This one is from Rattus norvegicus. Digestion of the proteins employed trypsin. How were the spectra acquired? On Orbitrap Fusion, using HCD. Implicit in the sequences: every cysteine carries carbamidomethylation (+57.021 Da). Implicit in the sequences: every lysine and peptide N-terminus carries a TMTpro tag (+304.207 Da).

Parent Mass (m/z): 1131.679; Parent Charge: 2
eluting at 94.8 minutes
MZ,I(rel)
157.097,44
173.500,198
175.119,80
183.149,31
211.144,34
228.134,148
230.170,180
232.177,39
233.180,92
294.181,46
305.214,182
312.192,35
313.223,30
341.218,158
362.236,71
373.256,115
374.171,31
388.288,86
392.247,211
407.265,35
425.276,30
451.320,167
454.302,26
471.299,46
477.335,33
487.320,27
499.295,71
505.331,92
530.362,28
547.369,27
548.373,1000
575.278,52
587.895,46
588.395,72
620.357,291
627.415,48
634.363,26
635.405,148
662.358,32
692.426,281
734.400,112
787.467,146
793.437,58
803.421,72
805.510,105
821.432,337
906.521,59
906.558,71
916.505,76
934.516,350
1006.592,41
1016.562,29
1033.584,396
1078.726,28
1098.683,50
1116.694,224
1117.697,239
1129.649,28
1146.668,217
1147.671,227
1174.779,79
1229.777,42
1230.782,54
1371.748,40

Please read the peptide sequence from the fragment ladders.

For the precursor at m/z 1131.679 in charge state 2+, the neutral mass is 2261.343 Da.

Starting from water plus a proton (19.018), the y series reads from the C-terminus:
y1 451.320: +432.302 = K(+304.21)
y2 548.373: +97.053 = P
y3 635.405: +87.032 = S
y4 692.426: +57.021 = G
y5 805.510: +113.084 = L/I
y6 906.558: +101.048 = T
y8 1116.694: +210.136 = a gap consistent with L/I + P
y9 1229.777: +113.083 = L/I
Subtract the last y ion from the whole peptide (MH+): 1032.57 = a gap that this step does not resolve

The b ladder begins at 1.007 (a proton) and is read from the N-terminus:
b1 392.247: +391.240 = S with the terminal +304.21
b2 505.331: +113.084 = L/I
b3 620.357: +115.026 = D
b4 734.400: +114.043 = N
b5 821.432: +87.032 = S
b6 934.516: +113.084 = L/I
b7 1033.584: +99.068 = V
b8 1146.668: +113.084 = L/I

Reading, N- to C-terminus: SLDNSLVL[210.136 Da]TLGSPK (unresolved stretches are given as masses). Mass does not tell L from I, so L stands for either.

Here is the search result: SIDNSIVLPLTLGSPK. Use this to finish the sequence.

- PL: calculated 210.137, observed 210.136
The whole peptide comes to 2261.349 Da, against 2261.343 measured.

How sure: 99%
Peak annotations: 183.149 = int LP-CO, 211.144 = int LP, 294.181 = int PLT-H2O, 305.214 = tag ion, 312.192 = int PLT, 392.247 = b1, 425.276 = int LPLT, 451.320 = y1, 477.335 = a2, 487.320 = b2-H2O, 505.331 = b2, 530.362 = y2-H2O, 548.373 = y2, 620.357 = b3, 635.405 = y3, 692.426 = y4, 734.400 = b4, 793.437 = a5, 803.421 = b5-H2O, 805.510 = y5, 821.432 = b5, 906.521 = a6, 906.558 = y6, 916.505 = b6-H2O, 934.516 = b6, 1016.562 = b7-NH3, 1033.584 = b7, 1098.683 = y8-H2O, 1116.694 = y8, 1117.697 = y8 iso1, 1129.649 = b8-NH3, 1146.668 = b8, 1147.671 = b8 iso1, 1229.777 = y9, 1230.782 = y9 iso1
Probably mixed in: GHYTEGAELVDSVLDVVR, charge 2, m/z 1132.10; its peaks: 175.119 = y1, 373.256 = y3, 499.295 = b2, 662.358 = b3, 787.467 = y7, 1371.748 = y13